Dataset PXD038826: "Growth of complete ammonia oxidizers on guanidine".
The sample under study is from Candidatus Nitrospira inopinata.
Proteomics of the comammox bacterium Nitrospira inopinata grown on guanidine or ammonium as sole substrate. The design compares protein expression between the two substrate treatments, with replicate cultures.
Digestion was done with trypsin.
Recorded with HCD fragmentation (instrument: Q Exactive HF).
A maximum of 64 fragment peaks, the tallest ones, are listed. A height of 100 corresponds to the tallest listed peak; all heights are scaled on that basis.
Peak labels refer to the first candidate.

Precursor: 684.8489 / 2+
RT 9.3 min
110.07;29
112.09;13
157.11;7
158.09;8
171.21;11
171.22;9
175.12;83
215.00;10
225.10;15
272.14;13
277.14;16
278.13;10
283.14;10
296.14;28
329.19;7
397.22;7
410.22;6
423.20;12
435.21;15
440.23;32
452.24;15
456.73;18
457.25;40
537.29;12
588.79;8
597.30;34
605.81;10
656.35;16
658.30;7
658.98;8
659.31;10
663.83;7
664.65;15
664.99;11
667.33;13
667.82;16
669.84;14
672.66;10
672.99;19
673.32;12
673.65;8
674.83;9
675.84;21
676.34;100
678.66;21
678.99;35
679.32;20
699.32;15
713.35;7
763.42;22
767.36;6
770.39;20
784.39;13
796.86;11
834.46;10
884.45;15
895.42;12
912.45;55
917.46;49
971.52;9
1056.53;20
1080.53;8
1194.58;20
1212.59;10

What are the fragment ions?
imm H 110.07, imm R-NH3 112.09, y1-H2O 157.11, y1-NH3 158.09, y1 175.12, y2-NH3 272.14, b3-H2O 278.13, internal-PAN 283.14, b3 296.14, b4-NH3 435.21, y4-NH3 440.23, b4 452.24, b8^2 456.73, y4 457.25, y9^2 537.29, b11-H2O^2 588.79, y10-NH3^2 597.30, y10^2 605.81, y6 656.35, precursor-H2O^2 675.84, precursor-NH3^2 676.34, b6 713.35, b7-NH3 767.36, y7 770.39, b7 784.39, a8 884.45, b8-NH3 895.42, b8 912.45, y8 917.46, y9-NH3 1056.53, b10 1080.53, b11 1194.58

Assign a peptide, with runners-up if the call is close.
SAHRFNAQPANR
Conf.: 99%
Lower-ranked matches: none close

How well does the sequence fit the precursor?
Taking 684.8476 as the calculated m/z, the error equals +1.9 ppm.

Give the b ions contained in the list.
b3, b4, b6, b7, b8, b10 and b11.